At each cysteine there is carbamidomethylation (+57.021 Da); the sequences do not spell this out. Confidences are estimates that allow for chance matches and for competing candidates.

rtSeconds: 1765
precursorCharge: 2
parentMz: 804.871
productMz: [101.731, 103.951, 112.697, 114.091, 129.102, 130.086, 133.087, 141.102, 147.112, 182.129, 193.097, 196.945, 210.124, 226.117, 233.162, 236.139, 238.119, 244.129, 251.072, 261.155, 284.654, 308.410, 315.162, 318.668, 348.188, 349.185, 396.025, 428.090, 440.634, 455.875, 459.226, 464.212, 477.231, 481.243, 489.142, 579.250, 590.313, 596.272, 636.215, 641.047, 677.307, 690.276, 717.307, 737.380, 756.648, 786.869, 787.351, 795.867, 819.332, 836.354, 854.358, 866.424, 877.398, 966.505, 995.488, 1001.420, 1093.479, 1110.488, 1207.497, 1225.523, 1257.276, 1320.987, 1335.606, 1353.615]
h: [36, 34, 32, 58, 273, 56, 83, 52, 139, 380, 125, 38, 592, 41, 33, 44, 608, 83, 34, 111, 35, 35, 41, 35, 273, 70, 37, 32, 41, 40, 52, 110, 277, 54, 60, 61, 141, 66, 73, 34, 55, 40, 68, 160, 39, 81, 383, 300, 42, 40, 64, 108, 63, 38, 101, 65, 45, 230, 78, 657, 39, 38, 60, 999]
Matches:
1. (+42.01)-VNKDDEEFIESNK (prob. 99%)
Bond coverage: 10 of 12 | Taxon: Homo sapiens
Interpreted peaks: 114.091 is a1, 129.102 is y1-H2O, 130.086 is y1-NH3, 147.112 is y1, 238.119 is b2-H2O, 244.129 is y2-NH3, 261.155 is y2, 348.188 is y3, 477.231 is y4, 481.243 is b4-H2O, 489.142 is internal DDEE, 590.313 is y5, 596.272 is b5-H2O, 677.307 is y11^2, 737.380 is y6, 795.867 is parent-H2O^2, 854.358 is b7-H2O, 866.424 is y7, 1001.420 is b8-H2O, 1093.479 is y9-NH3, 1110.488 is y9, 1207.497 is y10-H2O, 1225.523 is y10, 1335.606 is y11-H2O, 1353.615 is y11

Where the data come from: The sample originates from Homo sapiens. The peptides come from proteins digested with trypsin. Which fragmentation method? HCD.